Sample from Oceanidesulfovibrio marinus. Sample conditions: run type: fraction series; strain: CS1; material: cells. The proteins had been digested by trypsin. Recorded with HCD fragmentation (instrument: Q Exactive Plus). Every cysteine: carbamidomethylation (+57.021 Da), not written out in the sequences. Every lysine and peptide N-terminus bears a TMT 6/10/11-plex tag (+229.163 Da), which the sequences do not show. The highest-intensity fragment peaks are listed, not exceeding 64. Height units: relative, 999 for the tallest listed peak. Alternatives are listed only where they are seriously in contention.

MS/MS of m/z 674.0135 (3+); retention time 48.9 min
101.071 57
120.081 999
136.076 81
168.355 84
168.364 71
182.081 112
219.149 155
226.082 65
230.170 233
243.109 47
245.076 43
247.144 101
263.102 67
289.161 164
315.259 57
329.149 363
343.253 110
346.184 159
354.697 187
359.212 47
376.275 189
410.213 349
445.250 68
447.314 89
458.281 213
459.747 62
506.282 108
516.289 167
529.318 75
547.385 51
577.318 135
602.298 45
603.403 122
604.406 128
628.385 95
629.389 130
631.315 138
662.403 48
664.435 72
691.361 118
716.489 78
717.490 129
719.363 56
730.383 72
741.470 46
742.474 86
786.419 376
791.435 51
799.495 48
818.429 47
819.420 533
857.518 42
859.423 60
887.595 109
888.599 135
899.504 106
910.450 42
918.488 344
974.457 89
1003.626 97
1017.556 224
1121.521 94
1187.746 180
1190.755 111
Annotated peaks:
y(3) +GGR: 289.161
y(5) +GV: 445.250
y(6) +A: 516.289
y(7) +D: 631.315
y(8) +V: 730.383
y(9) +E: 859.423
y(10) +D: 974.457
y(11) +F: 1121.521
b(4): 602.298
b(6) +AL: 786.419
b(7) +I: 899.504
F immonium: 120.081
tag ion: 230.170
Top candidate: GEDAALIFDEVDAGVGGR
Posterior probability: 98%
Chemical formula: C84[13C]4H139N22[15N]O31
Mass error: +3.7 ppm
Explained intensity: 30%
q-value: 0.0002
Order not shown by the fragments: G1-A4, A5-L6, G14-V15, G16-R18